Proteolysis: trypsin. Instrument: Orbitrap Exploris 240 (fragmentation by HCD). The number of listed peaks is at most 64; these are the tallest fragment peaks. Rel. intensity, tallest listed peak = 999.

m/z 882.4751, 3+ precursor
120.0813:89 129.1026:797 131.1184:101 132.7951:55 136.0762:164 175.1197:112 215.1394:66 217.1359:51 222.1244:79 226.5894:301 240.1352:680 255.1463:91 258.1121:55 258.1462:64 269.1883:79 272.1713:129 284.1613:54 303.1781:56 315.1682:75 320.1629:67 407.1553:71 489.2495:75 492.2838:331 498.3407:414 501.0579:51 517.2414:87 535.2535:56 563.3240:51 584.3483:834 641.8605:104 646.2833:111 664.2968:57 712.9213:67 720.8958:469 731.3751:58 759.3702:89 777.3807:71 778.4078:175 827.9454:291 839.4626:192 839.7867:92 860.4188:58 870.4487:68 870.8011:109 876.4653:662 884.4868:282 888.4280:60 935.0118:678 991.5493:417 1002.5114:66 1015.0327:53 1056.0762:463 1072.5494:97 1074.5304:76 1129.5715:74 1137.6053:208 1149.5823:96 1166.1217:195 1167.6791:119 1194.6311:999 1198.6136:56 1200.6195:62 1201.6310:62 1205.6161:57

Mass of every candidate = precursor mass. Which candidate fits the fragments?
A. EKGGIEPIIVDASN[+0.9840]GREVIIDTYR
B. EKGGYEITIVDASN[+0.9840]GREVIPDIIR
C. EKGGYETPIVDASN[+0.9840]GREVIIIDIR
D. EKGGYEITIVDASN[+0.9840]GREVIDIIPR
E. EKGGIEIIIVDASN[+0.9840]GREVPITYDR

Pick D, EKGGYEITIVDASN[+0.9840]GREVIDIIPR. Matched b and y ions stand at 6 for A, 20 for B, 11 for C, 23 for D and 9 for E.

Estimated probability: 0.99
What each peak is:
* 136.0762 = immonium Y
* 175.1197 = y_1
* 215.1394 = int IT
* 240.1352 = b_2-H2O
* 255.1463 = y_2-NH3
* 258.1462 = b_2
* 272.1713 = y_2
* 315.1682 = b_3
* 407.1553 = int GGYE
* 498.3407 = y_4
* 517.2414 = b_5-H2O
* 535.2535 = b_5
* 584.3483 = y_10^2+
* 641.8605 = y_11^2+
* 646.2833 = b_6-H2O
* 664.2968 = b_6
* 720.8958 = y_13^2+
* 759.3702 = b_7-H2O
* 777.3807 = b_7
* 778.4078 = y_14^2+
* 827.9454 = y_15^2+
* 860.4188 = b_8-H2O
* 876.4653 = p-H2O^3+
* 884.4868 = y_16^2+
* 935.0118 = y_17^2+
* 991.5493 = y_18^2+
* 1056.0762 = y_19^2+
* 1074.5304 = b_20^2+
* 1137.6053 = y_20^2+
* 1166.1217 = y_21^2+
* 1167.6791 = y_10
* 1194.6311 = y_22^2+
* 1205.6161 = b_11